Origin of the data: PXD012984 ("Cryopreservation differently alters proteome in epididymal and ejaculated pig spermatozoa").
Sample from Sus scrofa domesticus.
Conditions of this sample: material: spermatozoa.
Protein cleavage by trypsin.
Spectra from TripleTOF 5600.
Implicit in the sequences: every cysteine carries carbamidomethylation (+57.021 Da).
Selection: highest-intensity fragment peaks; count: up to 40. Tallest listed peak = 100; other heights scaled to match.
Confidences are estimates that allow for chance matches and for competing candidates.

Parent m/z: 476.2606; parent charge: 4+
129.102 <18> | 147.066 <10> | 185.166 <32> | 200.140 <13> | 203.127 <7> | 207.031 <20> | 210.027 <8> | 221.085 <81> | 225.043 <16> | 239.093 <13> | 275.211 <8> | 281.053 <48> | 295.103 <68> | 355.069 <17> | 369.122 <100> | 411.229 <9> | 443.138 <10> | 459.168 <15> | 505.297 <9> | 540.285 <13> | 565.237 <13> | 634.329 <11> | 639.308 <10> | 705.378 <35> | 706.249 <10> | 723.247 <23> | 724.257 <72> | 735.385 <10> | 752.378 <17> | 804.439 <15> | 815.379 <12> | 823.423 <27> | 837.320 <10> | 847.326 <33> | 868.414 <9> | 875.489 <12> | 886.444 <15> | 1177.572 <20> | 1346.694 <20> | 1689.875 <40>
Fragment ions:
275.21 → y2 +KK
505.30 → y4 +TE
634.33 → y5 +E
705.38 → y6 +A
804.44 → y7 +V
875.49 → y8 +A
1346.69 → y13
540.29 → y16+++ +SGK
1689.88 → y17 +A
129.10 → y1-H2O
185.17 → a2
ID: VLASGKPAESSAVAETEKK, probability 99%
Molecular formula: C81H140N22O30
Theoretical neutral mass: 1901.0106 Da
Share of listed intensity explained: 23%
Bond coverage: 9 of 18
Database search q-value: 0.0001
Protein match: NADH dehydrogenase [ubiquinone] 1 alpha subcomplex subunit 7 (NDUFA7, A0A8W4F7N8)
Protein positions: 75-93
Neutral mass: 1901.013 Da
Residues the ladder does not order: V1-L2, S4-K6, P7-S11, T16-E17